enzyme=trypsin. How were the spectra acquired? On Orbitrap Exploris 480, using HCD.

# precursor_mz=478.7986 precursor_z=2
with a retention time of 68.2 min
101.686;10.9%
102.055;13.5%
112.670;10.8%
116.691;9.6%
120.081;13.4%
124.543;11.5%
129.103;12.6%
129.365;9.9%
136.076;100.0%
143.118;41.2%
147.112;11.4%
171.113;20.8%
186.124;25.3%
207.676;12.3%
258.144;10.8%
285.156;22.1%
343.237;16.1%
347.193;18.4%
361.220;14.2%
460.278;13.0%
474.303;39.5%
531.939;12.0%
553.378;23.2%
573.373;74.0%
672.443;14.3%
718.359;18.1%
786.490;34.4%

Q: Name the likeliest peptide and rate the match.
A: GLNVVLVSR
Est. probability: 99%
Also possible: none

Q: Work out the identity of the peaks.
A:
- 361.22: y3
- 474.30: y4
- 573.37: y5
- 672.44: y6
- 786.49: y7
- 171.11: b2
- 285.16: b3
- 143.12: a2
Likely interfering peptide: KLTPIYEELAEK (3+), giving y1 147.11, b3 343.24, y3 347.19, y4 460.28, y6 718.36